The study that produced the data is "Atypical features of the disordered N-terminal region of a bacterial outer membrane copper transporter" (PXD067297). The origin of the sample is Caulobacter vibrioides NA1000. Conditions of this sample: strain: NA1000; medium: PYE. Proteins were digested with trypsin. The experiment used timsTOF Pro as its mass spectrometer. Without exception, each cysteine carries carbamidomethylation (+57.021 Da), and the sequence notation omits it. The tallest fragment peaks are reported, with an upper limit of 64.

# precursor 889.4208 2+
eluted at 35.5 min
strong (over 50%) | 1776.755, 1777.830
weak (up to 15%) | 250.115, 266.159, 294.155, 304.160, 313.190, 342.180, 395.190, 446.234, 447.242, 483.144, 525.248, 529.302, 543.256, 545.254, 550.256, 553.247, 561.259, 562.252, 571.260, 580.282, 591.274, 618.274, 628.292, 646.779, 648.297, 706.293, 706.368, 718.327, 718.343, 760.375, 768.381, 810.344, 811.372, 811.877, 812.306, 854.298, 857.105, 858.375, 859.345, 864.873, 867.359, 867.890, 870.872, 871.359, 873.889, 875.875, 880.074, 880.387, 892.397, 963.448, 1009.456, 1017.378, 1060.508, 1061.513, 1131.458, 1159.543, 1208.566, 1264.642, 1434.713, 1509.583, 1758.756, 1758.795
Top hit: VGHNYFPMIVNSDER
Match confidence: 0.75
Fragment assignments:
* 266.159 = a3
* 294.155 = b3
* 304.160 = y2
* 553.247 = b5-H2O
* 571.260 = b5
* 628.292 = b11-NH3 2+
* 718.327 = b6
* 811.372 = y13 2+
* 811.877 = y13 2+ M+1
* 963.448 = y8
* 1060.508 = y9
* 1061.513 = y9 M+1
* 1777.830 = prec